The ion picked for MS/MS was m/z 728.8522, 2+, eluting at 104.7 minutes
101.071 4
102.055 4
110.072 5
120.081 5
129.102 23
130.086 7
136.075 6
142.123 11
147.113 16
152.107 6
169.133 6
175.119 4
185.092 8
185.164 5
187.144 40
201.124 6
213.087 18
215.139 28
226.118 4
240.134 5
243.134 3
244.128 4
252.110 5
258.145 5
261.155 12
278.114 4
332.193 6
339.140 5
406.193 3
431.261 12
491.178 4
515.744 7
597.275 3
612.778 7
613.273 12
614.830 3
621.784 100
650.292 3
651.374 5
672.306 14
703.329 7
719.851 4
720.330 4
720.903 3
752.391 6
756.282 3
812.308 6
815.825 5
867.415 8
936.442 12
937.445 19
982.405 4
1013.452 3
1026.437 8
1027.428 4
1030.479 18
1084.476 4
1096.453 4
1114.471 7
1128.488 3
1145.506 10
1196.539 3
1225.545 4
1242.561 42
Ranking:
  LTPDYDALDVANK with a sodium ion in place of a proton (+21.982 Da) (unlocalised): 0.90
Peak assignments:
101.071 4 unassigned
102.055 4 unassigned
110.072 5 unassigned
120.081 5 unassigned
129.102 23 y1-H2O
130.086 7 y1-NH3
136.075 6 immonium Y
142.123 11 unassigned
147.113 16 y1
152.107 6 unassigned
169.133 6 unassigned
175.119 4 unassigned
185.092 8 int. PD-CO
185.164 5 unassigned
187.144 40 a2
201.124 6 unassigned
213.087 18 int. PD
215.139 28 b2
226.118 4 unassigned
240.134 5 unassigned
243.134 3 unassigned
244.128 4 y2-NH3
252.110 5 unassigned
258.145 5 unassigned
261.155 12 y2
278.114 4 unassigned
332.193 6 y3
339.140 5 unassigned
406.193 3 unassigned
431.261 12 y4
491.178 4 int. PDYD
515.744 7 y9++
597.275 3 unassigned
612.778 7 y11-H2O++
613.273 12 y11-NH3++
614.830 3 unassigned
621.784 100 y11++
650.292 3 unassigned
651.374 5 unassigned
672.306 14 y12++
703.329 7 unassigned
719.851 4 parent-H2O++
720.330 4 parent-NH3++
720.903 3 unassigned
752.391 6 y7
756.282 3 unassigned
812.308 6 unassigned
815.825 5 unassigned
867.415 8 y8
936.442 12 unassigned
937.445 19 unassigned
982.405 4 unassigned
1013.452 3 y9-NH3
1026.437 8 b9
1027.428 4 unassigned
1030.479 18 y9
1084.476 4 unassigned
1096.453 4 unassigned
1114.471 7 unassigned
1128.488 3 y10-NH3
1145.506 10 y10
1196.539 3 b11
1225.545 4 unassigned
1242.561 42 y11

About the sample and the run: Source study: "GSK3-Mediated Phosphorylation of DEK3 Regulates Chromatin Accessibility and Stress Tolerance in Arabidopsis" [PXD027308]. Sampled organism(s): Arabidopsis thaliana. Enzymatic digestion was performed using trypsin. Fragmentation: HCD; instrument: Q Exactive.